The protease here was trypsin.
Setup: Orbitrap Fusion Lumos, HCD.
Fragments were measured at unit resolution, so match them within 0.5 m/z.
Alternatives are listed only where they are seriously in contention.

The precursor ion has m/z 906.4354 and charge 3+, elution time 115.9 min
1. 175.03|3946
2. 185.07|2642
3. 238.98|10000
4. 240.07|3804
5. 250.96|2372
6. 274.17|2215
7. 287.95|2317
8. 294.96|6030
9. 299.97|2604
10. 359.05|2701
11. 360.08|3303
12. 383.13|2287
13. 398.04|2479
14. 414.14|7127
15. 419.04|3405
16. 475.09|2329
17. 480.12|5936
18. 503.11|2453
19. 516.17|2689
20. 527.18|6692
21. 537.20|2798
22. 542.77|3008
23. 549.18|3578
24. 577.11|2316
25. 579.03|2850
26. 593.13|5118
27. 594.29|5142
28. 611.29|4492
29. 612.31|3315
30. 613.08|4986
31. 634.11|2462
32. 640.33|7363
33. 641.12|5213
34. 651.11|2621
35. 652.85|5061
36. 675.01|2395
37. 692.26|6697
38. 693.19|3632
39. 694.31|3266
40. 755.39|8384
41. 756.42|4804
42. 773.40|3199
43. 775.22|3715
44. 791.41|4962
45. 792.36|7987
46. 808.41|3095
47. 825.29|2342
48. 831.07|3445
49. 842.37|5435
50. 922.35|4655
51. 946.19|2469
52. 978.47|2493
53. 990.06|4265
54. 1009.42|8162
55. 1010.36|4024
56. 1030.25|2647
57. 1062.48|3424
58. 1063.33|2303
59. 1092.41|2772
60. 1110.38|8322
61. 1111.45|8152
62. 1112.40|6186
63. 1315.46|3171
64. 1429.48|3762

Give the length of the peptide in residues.
It has 24 residues.

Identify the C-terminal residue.
R, that is, arginine.

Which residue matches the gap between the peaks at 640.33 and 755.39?
That is a gap of 115.06, so it matches aspartate (D) (residue mass 115.03).

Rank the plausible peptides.
RQEIIDSM[+15.9949]GENNGFTSMVVLCTTR
Probability: 0.90
Could also be: RQEIIDSMGENNGFTSM[+15.9949]VVLCTTR 0.05

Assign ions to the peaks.
* 175.03 = y1
* 480.12 = y4
* 593.13 = y5
* 692.26 = y6
* 791.41 = y7
* 922.35 = y8
* 1009.42 = y9
* 1110.38 = y10
* 414.14 = b3
* 527.18 = b4
* 640.33 = b5
* 755.39 = b6
* 842.37 = b7
* 359.05 = y3-H2O
* 1092.41 = y10-H2O
* 825.29 = b7-NH3
* 693.19 = y6 iso1
* 756.42 = b6 iso1
* 1010.36 = y9 iso1